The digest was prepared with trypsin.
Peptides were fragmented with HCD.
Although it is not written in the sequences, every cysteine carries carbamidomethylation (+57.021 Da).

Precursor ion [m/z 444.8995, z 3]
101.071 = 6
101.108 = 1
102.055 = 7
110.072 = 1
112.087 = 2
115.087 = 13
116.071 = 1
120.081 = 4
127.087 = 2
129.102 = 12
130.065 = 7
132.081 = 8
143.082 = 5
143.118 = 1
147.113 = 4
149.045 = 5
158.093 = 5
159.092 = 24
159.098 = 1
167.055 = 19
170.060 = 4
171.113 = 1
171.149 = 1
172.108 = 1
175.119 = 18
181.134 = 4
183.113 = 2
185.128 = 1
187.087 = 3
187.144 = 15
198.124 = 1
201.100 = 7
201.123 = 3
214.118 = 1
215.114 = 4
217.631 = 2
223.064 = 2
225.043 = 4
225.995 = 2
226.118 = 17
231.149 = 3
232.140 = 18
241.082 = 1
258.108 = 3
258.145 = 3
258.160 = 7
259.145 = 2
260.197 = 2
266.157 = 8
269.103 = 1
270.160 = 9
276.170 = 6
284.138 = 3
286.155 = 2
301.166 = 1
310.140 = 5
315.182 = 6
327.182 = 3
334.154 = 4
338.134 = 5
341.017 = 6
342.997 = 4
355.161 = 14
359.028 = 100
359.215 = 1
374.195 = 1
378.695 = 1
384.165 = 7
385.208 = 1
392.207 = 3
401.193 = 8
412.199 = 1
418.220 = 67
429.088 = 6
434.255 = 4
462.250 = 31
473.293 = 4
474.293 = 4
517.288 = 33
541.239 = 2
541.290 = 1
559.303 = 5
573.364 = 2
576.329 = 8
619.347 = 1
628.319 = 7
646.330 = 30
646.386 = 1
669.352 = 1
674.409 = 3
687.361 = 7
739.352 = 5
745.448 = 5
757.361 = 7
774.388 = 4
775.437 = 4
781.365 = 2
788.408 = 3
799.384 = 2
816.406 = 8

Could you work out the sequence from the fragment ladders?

The neutral mass is 1331.677 Da for the 3+ precursor at m/z 444.8995.

The y ladder begins at 19.018 (water plus a proton) and is read from the C-terminus:
y1 175.119: +156.101 = R
y2 232.140: +57.021 = G
y3 418.220: +186.080 = W
y4 517.288: +99.068 = V
y5 646.330: +129.042 = E
y6 774.388: +128.058 = Q
From the final y ion to the whole peptide (MH+): 558.30 = a stretch of undetermined residues

b ions in order from the N-terminus, measured from a proton (1.007):
b2 276.170: +275.163 = possibly F + K (order not shown)
b3 462.250: +186.080 = W
b4 559.303: +97.053 = P
b5 687.361: +128.058 = Q
b6 816.406: +129.045 = E

Reading, N- to C-terminus: [275.163]WPQEVWGR (unresolved stretches are given as masses).

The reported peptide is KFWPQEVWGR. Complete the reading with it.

KF accounts for the 275.163 gap (calc. 275.163).
Its calculated mass is 1331.677 Da, and the precursor gives 1331.677.

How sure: 0.99
Annotation: 101.071 is Imm-Q, 101.108 is a1, 102.055 is Imm-E, 112.087 is Imm-R-17, 120.081 is Imm-F, 158.093 is y1-17, 159.092 is Imm-W, 175.119 is y1, 198.124 is PQ-28 internal, 201.100 is y3-17^2, 215.114 is y2-17, 226.118 is PQ internal, 232.140 is y2, 258.108 is QE internal, 258.160 is b2-18, 259.145 is y4^2, 276.170 is b2, 284.138 is WP internal, 286.155 is VW internal, 334.154 is FW internal, 355.161 is PQE internal, 378.695 is y6-18^2, 401.193 is y3-17, 412.199 is WPQ internal, 418.220 is y3, 434.255 is a3, 462.250 is b3, 517.288 is y4, 541.239 is WPQE internal, 541.290 is b4-18, 559.303 is b4, 628.319 is y5-18, 646.330 is y5, 669.352 is b5-18, 687.361 is b5, 757.361 is y6-17, 774.388 is y6, 788.408 is a6, 799.384 is b6-17, 816.406 is b6